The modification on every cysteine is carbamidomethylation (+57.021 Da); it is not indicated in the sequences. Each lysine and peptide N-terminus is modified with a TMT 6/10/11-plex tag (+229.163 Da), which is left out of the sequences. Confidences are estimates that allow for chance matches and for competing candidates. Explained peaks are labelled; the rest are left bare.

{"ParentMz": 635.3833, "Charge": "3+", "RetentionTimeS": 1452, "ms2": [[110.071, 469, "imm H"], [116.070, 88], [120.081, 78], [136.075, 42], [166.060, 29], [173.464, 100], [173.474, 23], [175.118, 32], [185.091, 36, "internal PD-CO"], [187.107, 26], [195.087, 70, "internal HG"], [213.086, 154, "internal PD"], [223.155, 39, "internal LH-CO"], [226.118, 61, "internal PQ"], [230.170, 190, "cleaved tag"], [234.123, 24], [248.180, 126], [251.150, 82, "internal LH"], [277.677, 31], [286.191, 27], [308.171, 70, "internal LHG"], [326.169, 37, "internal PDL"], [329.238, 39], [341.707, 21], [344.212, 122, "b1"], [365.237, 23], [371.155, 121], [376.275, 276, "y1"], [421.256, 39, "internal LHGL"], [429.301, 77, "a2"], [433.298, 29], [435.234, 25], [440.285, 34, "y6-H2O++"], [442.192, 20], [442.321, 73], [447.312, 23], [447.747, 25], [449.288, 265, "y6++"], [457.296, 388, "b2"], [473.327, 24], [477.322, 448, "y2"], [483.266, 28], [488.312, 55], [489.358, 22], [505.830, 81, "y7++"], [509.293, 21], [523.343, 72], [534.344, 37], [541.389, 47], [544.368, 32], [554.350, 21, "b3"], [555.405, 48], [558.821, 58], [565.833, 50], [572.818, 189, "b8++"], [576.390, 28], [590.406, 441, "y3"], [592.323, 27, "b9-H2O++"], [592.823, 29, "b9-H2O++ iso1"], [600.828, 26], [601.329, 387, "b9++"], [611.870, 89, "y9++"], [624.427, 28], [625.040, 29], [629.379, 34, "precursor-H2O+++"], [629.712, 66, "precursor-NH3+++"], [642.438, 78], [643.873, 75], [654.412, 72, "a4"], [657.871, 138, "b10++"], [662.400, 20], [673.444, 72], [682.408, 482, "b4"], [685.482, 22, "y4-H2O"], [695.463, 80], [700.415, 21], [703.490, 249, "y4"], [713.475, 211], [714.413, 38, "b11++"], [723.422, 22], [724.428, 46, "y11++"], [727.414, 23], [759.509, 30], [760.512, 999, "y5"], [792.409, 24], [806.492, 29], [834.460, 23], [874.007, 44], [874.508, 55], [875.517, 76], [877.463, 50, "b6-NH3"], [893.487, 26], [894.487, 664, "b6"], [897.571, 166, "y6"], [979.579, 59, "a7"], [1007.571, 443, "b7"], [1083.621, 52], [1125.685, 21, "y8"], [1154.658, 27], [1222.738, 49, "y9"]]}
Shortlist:
1) NLPQPDLHGLITK: 99%
Modifications: only the fixed ones
Calculated monoisotopic mass: 1903.1297 Da
Bonds covered: 12 of 12
Protein: Sorting nexin MVP1 (CTHT_0072190, G0SFU7)
Species: Chaetomium thermophilum

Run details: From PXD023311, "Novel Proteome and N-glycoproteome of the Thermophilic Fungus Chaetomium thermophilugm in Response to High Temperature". Sample from Thermochaetoides thermophila. Conditions of this sample: strain: CGMCC 3.17990; material: mycelium; medium: CCM medium; time: 3 days growth; temperature: 30, 50 and 55 °C mixed in one TMT set; fraction: 17. Proteins were digested with trypsin. MS/MS on Q Exactive Plus, fragmentation by HCD.